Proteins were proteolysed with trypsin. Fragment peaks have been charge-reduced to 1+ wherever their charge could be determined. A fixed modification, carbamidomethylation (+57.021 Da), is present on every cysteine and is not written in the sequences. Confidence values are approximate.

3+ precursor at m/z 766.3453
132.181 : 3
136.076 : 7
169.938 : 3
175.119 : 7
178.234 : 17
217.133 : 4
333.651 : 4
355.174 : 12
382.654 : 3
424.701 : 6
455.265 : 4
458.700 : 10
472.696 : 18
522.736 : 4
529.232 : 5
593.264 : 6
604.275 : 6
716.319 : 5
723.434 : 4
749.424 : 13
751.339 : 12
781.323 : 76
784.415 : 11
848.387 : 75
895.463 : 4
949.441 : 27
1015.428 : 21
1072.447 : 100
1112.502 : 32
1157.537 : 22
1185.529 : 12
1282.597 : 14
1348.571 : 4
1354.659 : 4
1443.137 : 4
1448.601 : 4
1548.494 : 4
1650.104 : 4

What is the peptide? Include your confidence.
REENHDYAGLYTPFGQEDR
Estimated confidence: firm, 99%
Runners-up: none

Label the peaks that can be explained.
[(175.12, "y1"), (604.28, "y5"), (751.34, "y6"), (848.39, "y7"), (424.70, "y7^2+"), (949.44, "y8"), (1112.50, "y9"), (1282.60, "y11"), (529.23, "b4"), (333.65, "b5^2+"), (781.32, "b6"), (472.70, "b7^2+"), (1015.43, "b8"), (1072.45, "b9"), (1185.53, "b10"), (593.26, "b10^2+"), (1348.57, "b11"), (382.65, "b6-NH3^2+"), (716.32, "b12-H2O^2+"), (1157.54, "a10"), (136.08, "immonium Y")]

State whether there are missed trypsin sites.
1: after R1.

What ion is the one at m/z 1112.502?
That peak, m/z 1112.502, is y9: the last 9 residues (YTPFGQEDR), charge 1+.

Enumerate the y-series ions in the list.
y1, y5, y6, y7, y8, y9 and y11.